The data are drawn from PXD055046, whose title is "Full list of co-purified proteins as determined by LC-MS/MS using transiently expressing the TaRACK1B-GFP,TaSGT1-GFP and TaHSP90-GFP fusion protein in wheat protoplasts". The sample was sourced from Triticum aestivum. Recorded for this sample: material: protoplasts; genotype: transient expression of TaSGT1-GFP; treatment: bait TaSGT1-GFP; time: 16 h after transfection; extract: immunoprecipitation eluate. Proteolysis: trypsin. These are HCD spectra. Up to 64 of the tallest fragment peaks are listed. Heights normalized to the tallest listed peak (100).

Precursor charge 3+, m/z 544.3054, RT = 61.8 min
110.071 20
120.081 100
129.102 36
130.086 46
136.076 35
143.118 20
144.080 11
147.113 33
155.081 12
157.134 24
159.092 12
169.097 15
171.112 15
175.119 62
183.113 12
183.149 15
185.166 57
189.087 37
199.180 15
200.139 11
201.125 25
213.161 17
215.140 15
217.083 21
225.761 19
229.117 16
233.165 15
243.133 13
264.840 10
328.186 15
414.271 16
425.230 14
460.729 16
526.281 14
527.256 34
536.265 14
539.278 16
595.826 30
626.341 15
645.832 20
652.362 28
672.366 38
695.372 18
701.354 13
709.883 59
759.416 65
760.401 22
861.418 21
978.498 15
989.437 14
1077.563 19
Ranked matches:
1) IVDILVEQGIVPGIK, carrying a calcium ion in place of two protons (+37.947 Da) at an undetermined site 0.90
Interpreted peaks:
y1+	147.113
y4+	414.271
y9+	978.498
y10+	1077.563
y11++	595.826
y13++	709.883
y14++	759.416
b2+	213.161
b3+	328.186
y1-H2O+	129.102
y1-NH3+	130.086
a2+	185.166